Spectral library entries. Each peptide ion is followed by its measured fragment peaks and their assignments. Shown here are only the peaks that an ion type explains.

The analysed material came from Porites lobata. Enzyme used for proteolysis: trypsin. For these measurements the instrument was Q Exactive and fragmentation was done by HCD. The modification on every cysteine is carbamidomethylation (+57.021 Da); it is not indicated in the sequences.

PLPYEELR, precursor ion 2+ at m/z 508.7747
86.10/15 = L/I immonium
136.08/4 = Y immonium
175.12/6 = y1
183.15/100 = a2
211.14/25 = b2
233.13/13 = internal-PY-CO
261.12/6 = internal-PY
271.18/1 = y2-NH3
288.20/12 = y2
390.17/3 = internal-PYE
403.71/38 = y6++
417.25/5 = y3
460.25/2 = y7++
519.21/3 = internal-PYEE
528.28/1 = y4-H2O
546.29/13 = y4
632.29/1 = internal-PYEEL
709.35/16 = y5
789.37/1 = y6-NH3
806.40/67 = y6
919.49/2 = y7
Probability: 0.99

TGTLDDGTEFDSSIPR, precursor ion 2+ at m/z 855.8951
120.08/8 = F immonium
131.08/4 = a2
159.08/19 = b2
173.13/38 = internal-SI-CO
175.12/13 = y1
187.14/17 = internal-TL-CO
197.13/6 = internal-TL-H2O
201.12/16 = internal-SI
215.14/9 = internal-TL
229.12/5 = internal-LD
232.13/5 = a3
242.11/37 = b3-H2O
255.15/6 = y2-NH3
260.12/55 = b3
272.17/100 = y2
312.16/5 = internal-TLD-H2O
330.17/8 = internal-TLD
355.20/16 = b4-H2O
385.26/9 = y3
387.19/4 = internal-GTLD
445.19/3 = internal-TLDD
470.22/12 = b5-H2O
472.29/10 = y4
488.23/10 = b5
559.32/43 = y5
585.25/7 = b6-H2O
603.26/7 = b6
642.27/4 = b7-H2O
674.35/23 = y6
743.32/4 = b8-H2O
821.42/35 = y7
846.88/10 = p-H2O++
950.46/30 = y8
1051.51/17 = y9
1090.52/5 = y10-H2O
1108.53/52 = y10
1223.55/40 = y11
1320.57/9 = y12-H2O
1338.58/62 = y12
1451.66/11 = y13
Probability: 0.99

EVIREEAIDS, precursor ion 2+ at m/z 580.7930
84.04/8 = E-H2O immonium
86.10/100 = L/I immonium
88.04/16 = y1-H2O
102.06/9 = a1
106.05/31 = y1
157.13/4 = internal-AI-CO
185.13/4 = internal-AI
185.16/12 = internal-VI-CO
201.12/20 = a2
203.07/40 = y2-H2O
211.11/3 = b2-H2O
213.16/7 = internal-VI
221.08/52 = y2
229.12/28 = b2
300.16/3 = internal-AID
498.30/4 = b4
609.33/4 = b5-H2O
738.38/13 = b6-H2O
756.39/14 = b6
809.41/22 = b7-H2O
827.42/43 = b7
912.51/16 = a8
922.50/7 = b8-H2O
932.47/4 = y8
940.51/22 = b8
1055.54/7 = b9
Probability: 0.99

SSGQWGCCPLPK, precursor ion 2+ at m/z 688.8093
101.07/24 = Q immonium
129.10/19 = y1-H2O
130.09/8 = y1-NH3
133.04/5 = C(cam) immonium
145.06/4 = internal-SG
147.08/29 = a2
147.11/17 = y1
157.06/7 = b2-H2O
159.09/20 = W immonium
175.07/50 = b2
186.09/34 = internal-GQ
214.08/18 = b3-H2O
226.15/17 = y2-H2O
244.17/97 = y2
273.12/10 = internal-SGQ
342.14/10 = b4-H2O
360.15/26 = b4
371.17/8 = internal-CPL
378.09/6 = internal-GCC
454.30/25 = y4
500.72/10 = y8-NH3++
509.24/7 = y8++
518.24/6 = a5
546.23/12 = b5
593.26/5 = y10-NH3++
597.30/8 = y5-NH3
614.33/16 = y5
774.36/18 = y6
831.38/100 = y7
1017.46/73 = y8
1202.54/5 = y10
Probability: 0.99